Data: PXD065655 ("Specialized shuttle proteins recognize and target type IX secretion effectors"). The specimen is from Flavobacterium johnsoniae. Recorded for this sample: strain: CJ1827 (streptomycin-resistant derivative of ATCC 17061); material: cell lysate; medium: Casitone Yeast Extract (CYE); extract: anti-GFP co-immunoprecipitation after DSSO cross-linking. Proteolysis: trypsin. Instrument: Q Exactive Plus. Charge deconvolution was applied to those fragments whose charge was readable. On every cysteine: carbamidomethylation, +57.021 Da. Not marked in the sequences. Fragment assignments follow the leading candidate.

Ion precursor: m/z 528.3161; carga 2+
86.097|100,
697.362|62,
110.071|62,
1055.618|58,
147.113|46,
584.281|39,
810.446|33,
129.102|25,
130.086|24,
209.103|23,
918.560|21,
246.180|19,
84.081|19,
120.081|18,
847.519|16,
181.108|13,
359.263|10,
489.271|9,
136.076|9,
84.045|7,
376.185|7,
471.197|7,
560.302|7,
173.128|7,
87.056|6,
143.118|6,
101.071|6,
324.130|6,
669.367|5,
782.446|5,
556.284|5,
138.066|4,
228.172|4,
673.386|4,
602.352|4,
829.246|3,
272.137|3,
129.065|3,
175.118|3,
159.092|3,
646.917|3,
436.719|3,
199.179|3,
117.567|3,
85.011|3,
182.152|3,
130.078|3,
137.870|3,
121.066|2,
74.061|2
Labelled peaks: 147.113 = y1+ +K, 246.180 = y2+ +V, 359.263 = y3+ +L, 847.519 = y7+, 918.560 = y8+ +A, 209.103 = b2+ +HA, 324.130 = b3+ +D, 471.197 = b4+ +F, 584.281 = b5+ +L, 697.362 = b6+ +I, 810.446 = b7+ +L, 129.102 = y1-H2O+, 130.086 = y1-NH3+, 228.172 = y2-H2O+, 181.108 = a2+, 556.284 = a5+, 669.367 = a6+, 1055.618 = precursor+, 376.185 = internal DFL, 489.271 = internal DFLI, 84.081 = imm K-NH3, 86.097 = imm L/I, 110.071 = imm H, 120.081 = imm F
Assignment: HADFLILVK
Probability correct: 0.99
Formula: C51H82N12O12
Monoisotopic mass: 1054.6175 Da
Explained intensity: 86%
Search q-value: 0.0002